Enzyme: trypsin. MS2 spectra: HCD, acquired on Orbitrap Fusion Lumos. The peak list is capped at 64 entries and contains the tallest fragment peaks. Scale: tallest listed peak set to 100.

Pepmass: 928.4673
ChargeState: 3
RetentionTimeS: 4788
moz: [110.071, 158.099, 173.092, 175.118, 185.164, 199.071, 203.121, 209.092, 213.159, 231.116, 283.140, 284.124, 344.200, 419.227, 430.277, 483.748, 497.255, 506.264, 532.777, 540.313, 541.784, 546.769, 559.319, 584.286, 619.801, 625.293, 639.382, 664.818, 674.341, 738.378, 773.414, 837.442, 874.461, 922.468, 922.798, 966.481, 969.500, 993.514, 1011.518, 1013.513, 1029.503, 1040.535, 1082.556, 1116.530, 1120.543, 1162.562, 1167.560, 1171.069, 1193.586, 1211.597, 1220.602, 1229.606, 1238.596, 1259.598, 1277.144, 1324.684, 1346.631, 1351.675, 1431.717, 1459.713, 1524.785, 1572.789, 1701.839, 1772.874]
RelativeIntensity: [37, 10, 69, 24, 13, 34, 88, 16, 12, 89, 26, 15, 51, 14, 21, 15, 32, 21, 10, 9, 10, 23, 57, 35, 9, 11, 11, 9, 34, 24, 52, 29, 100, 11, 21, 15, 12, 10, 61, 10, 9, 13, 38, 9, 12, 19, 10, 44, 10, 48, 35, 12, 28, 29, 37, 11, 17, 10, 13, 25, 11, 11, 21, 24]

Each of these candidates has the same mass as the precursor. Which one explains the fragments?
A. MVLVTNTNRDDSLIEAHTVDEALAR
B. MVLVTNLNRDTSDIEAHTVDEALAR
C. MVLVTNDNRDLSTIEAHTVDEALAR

A (MVLVTNTNRDDSLIEAHTVDEALAR). b and y ions with a match: 25 for A, 22 for B and 22 for C.

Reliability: 99%
Fragment ions: 110.071 Imm-H | 175.118 y1 | 185.164 int VL-CO | 203.121 a2 | 213.159 int VL | 231.116 b2 | 344.200 b3 | 430.277 y4 | 497.255 y9-H2O++ | 506.264 y9++ | 532.777 y10-H2O++ | 541.784 y10++ | 559.319 y5 | 664.818 b12-H2O++ | 674.341 y6 | 773.414 y7 | 874.461 y8 | 922.468 precursor-H2O+++ | 922.798 precursor-NH3+++ | 993.514 y9-H2O | 1011.518 y9 | 1082.556 y10 | 1120.543 y20++ | 1162.562 y21-NH3++ | 1171.069 y21++ | 1193.586 y11-H2O | 1211.597 y11 | 1220.602 y22++ | 1259.598 b11 | 1277.144 y23++ | 1324.684 y12 | 1346.631 b12 | 1431.717 a13 | 1459.713 b13 | 1524.785 y14 | 1572.789 b14 | 1701.839 b15 | 1772.874 b16